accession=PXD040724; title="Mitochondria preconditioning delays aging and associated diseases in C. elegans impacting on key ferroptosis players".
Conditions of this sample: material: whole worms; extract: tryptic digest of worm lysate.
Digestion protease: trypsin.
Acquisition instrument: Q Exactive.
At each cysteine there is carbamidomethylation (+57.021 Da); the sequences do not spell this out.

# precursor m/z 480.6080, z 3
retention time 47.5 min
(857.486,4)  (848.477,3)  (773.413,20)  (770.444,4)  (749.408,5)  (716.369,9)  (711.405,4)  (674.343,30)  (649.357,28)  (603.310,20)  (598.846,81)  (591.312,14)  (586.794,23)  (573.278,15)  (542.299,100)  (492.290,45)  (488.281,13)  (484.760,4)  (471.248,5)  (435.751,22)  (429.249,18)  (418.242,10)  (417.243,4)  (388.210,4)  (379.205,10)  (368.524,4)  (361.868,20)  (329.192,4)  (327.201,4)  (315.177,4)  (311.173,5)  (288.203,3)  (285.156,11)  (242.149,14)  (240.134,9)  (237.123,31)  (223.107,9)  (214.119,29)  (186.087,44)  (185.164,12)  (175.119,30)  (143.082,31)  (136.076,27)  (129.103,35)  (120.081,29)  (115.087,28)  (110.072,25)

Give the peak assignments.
{"y1 +R": 175.12, "y5^2": 315.18, "y6^2 +Q": 379.21, "y7^2 +I": 435.75, "y8^2 +L": 492.29, "y10^2 +NV": 598.85, "internal NVL": 327.20}

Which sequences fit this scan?
SGVNVLIQPSNRR, high, 99%

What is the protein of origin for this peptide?
Saccharopine dehydrogenase (aass-1, U4PFH6), residues 59 to 71.

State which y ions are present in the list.
y1, y5, y6, y7, y8 and y10.